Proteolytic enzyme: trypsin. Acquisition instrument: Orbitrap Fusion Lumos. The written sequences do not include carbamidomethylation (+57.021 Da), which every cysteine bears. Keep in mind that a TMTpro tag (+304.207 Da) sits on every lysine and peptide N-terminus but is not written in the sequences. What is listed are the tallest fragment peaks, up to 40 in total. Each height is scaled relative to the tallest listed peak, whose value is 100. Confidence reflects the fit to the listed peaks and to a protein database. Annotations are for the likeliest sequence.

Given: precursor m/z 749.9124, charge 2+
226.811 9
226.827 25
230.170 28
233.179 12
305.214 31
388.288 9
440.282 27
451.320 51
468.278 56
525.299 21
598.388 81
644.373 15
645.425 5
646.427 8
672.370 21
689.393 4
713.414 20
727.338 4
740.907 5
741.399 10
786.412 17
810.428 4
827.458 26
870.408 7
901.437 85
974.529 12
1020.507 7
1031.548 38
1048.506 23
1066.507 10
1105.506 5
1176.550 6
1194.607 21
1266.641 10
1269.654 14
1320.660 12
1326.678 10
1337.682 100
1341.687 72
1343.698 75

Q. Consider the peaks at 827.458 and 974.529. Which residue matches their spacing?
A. It works out to 147.071, which fits phenylalanine (F) (residue mass 147.068).

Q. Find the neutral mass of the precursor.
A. The neutral mass is 1497.810 Da, from (m/z − 1.00728) × 2.

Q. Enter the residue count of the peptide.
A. The peptide is 7 residues long.

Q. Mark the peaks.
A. 901.437: b5, 598.388: y2, 468.278: b1, 451.320: y1, 1031.548: y6, 305.214: whole tag, 440.282: a1, 827.458: y4, 1048.506: b6, 672.370: b3, 525.299: b2, 713.414: y3, 786.412: b4, 644.373: a3, 974.529: y5, 741.399: p-NH3++, 1020.507: a6, 740.907: p-H2O++, 810.428: y4-NH3

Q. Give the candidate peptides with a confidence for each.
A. YGFNDFK (prob. 0.99)

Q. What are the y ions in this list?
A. y1, y2, y3, y4, y5 and y6.

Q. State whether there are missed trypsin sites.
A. No site was missed.

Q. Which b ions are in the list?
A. b1, b2, b3, b4, b5 and b6.